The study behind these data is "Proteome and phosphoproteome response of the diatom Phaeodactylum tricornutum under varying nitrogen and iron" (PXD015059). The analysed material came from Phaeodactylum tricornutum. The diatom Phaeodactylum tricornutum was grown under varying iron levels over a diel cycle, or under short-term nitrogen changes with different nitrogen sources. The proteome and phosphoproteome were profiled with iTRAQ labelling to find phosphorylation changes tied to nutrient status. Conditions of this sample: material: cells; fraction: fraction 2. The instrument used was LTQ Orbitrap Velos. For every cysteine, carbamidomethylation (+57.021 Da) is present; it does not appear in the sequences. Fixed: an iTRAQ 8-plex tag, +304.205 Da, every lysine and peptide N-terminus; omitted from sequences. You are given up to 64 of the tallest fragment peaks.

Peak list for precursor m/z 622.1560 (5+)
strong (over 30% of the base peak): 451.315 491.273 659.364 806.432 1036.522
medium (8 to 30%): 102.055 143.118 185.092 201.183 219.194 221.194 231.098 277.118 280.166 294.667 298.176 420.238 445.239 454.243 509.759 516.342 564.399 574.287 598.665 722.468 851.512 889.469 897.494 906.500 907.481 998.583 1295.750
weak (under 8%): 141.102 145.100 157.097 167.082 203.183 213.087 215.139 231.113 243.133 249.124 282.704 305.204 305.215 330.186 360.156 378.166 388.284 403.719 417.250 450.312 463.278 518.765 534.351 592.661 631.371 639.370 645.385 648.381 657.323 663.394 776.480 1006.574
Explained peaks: immonium E = 102.055 | int PS-CO = 157.097 | int PS-H2O = 167.082 | int PS = 185.092 | int TE-H2O = 213.087 | int EL-CO = 215.139 | int TE = 231.098 | int FT-H2O = 231.113 | int EL = 243.133 | int FT = 249.124 | int FE = 277.118 | int PSI-H2O = 280.166 | y2²⁺ = 282.704 | int PSI = 298.176 | intact tag = 305.215 | int FTE-H2O = 360.156 | int FTE = 378.166 | y5-H2O²⁺ = 417.250 | b1 = 420.238 | int PSIF = 445.239 | y1 = 451.315 | a2 = 463.278 | b2 = 491.273 | int TK-H2O = 516.342 | int TK = 534.351 | y2 = 564.399 | int PSIFE = 574.287 | a4 = 631.371 | y9-H2O²⁺ = 639.370 | int ETK-H2O = 645.385 | y9²⁺ = 648.381 | b4 = 659.364 | int ETK = 663.394 | y4 = 722.468 | int LETK = 776.480 | b5 = 806.432 | y5 = 851.512 | b6-H2O = 889.469 | b11-H2O²⁺ = 897.494 | b11²⁺ = 906.500 | b6 = 907.481 | y6 = 998.583 | b7 = 1036.522 | y9 = 1295.750
Sequences that fit:
* DAPAFTELETKPSIFETGIK - 99%
Modified residues: only the fixed ones
Chemical formula: C121[13C]21H228N31[15N]3O42
Calculated monoisotopic mass: 3105.7366 Da
Mass error: +2.3 ppm
Precursor neutral mass: 3105.744 Da